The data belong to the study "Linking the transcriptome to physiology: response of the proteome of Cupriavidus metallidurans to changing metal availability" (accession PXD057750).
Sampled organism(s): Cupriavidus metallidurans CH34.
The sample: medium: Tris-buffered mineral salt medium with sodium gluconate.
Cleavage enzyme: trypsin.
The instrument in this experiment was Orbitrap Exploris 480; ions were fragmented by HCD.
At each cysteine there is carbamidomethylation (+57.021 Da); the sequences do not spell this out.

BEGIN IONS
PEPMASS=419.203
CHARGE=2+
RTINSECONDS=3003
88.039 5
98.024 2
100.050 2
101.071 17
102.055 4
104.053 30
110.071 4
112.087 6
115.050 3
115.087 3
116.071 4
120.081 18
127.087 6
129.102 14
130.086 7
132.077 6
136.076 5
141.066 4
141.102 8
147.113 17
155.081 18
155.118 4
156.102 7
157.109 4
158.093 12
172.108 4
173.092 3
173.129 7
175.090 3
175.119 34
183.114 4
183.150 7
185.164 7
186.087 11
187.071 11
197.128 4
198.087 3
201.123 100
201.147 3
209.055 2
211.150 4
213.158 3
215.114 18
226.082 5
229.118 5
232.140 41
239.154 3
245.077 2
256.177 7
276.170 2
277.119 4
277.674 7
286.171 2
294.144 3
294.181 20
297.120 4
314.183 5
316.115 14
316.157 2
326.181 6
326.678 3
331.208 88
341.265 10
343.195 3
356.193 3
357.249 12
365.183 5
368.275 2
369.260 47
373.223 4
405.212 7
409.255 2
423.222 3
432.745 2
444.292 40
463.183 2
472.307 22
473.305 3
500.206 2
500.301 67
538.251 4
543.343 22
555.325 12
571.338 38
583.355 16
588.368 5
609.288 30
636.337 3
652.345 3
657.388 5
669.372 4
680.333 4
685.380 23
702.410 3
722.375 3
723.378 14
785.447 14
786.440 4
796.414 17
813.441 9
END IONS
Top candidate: DIADEFK [almost certain, 99%]
Formula: C37H56N8O14; Share of listed intensity explained: 21%; Protein: Acetylornithine deacetylase (argE1, Q1LLZ1); Organism: Cupriavidus metallidurans
Assigned peaks:
y(1) 147.113
y(2) 294.181
y(3) 423.222
y(4) 538.251
y(5) 609.288
y(6) 722.375
b(2) 229.118
y(1)-H2O 129.102
y(1)-NH3 130.086
y(2)-H2O 276.170
y(3)-H2O 405.212
a(1) 88.039
a(2) 201.123
E immonium 102.055
F immonium 120.081
Probably mixed in: RVLMANQLVGR (3+), giving y(1) 175.119, y(2) 232.140, b(2) 256.177, y(3) 331.208, b(3) 369.260, y(4) 444.292, b(4) 500.301, b(5) 571.338, b(6) 685.380, b(7) 813.441